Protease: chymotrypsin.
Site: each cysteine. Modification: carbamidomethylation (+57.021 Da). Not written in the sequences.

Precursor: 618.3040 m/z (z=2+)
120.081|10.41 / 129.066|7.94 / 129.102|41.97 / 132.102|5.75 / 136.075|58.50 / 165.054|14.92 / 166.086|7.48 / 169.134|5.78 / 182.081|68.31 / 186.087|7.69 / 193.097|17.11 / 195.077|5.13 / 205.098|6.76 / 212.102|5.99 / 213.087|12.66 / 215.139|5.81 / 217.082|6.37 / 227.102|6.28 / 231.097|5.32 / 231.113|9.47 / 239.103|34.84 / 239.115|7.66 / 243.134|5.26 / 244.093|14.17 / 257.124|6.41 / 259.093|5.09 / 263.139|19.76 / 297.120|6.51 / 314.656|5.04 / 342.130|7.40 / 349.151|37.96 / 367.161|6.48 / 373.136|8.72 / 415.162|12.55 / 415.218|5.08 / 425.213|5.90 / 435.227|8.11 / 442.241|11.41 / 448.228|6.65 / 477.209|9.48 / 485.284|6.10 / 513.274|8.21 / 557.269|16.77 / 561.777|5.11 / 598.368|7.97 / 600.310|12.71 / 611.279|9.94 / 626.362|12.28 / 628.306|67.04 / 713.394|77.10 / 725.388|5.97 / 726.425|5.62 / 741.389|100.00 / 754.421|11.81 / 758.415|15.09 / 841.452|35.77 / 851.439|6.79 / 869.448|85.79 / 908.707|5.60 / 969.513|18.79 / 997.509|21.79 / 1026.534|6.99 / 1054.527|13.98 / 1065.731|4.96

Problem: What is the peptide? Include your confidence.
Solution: DGLRDAIQQGY
Estimated confidence: 0.99

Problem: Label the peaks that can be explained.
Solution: {"y1": 182.08, "y2": 239.10, "y3": 367.16, "b4": 442.24, "b5": 557.27, "b6": 628.31, "b6^2": 314.66, "b7": 741.39, "b8": 869.45, "b8^2": 435.23, "b9": 997.51, "b10": 1054.53, "y3-H2O": 349.15, "y4-H2O": 477.21, "b4-NH3": 425.21, "b6-NH3": 611.28, "b8-H2O": 851.44, "a6": 600.31, "a7": 713.39, "a8": 841.45, "a9": 969.51, "a10": 1026.53, "int. QG": 186.09, "int. QQ": 257.12, "imm. Y": 136.08}

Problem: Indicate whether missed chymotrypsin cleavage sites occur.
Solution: Total missed: 1 (after L3).